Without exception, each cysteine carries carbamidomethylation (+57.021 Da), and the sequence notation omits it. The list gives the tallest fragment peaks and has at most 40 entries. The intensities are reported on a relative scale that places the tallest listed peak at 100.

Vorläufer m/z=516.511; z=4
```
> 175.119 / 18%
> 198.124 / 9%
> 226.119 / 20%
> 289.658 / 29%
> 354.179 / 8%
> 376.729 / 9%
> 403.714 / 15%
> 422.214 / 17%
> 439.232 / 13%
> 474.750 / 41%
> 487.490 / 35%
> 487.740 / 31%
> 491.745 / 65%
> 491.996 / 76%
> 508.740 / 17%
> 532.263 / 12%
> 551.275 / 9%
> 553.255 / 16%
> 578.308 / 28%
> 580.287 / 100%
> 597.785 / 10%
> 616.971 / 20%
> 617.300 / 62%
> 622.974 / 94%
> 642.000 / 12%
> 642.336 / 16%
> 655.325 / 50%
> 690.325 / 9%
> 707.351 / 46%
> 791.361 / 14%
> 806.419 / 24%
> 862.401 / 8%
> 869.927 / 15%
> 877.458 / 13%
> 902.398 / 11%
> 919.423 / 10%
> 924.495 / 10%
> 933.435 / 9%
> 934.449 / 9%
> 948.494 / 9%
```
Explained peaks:
  580.287 y15^3+
  622.974 y16^3+
  491.996 y17^4+ isotope
  491.745 y17^4+
  655.325 y17^3+
  707.351 y5
  474.750 y8^2+
  289.658 y4^2+
  578.308 y4
  806.419 y6
  226.119 int. PQ
  175.119 y1
  869.927 y15^2+
  403.714 y6^2+
  877.458 y7
  439.232 y7^2+
  532.263 y9^2+
  597.785 y10^2+
  690.325 y5-NH3
  198.124 int. PQ-CO
  551.275 y14^3+
  948.494 y8
  354.179 y5^2+
Interpretation: VPQSTK[Dimethyl]AEMDAAVESCK[Dimethyl]R
Est. probability: 80%
Other possibilities: other (prob. 20%)

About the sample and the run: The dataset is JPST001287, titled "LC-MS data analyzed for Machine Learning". Taxon: Mus musculus. Conditions of this sample: strain: C57BL/6; material: liver; health: healthy adult male; extract: tryptic and Lys-C peptides; mix: light and heavy dimethyl-labelled liver digest 1:1. The protein sample was treated with trypsin for digestion. Spectra from Q Exactive.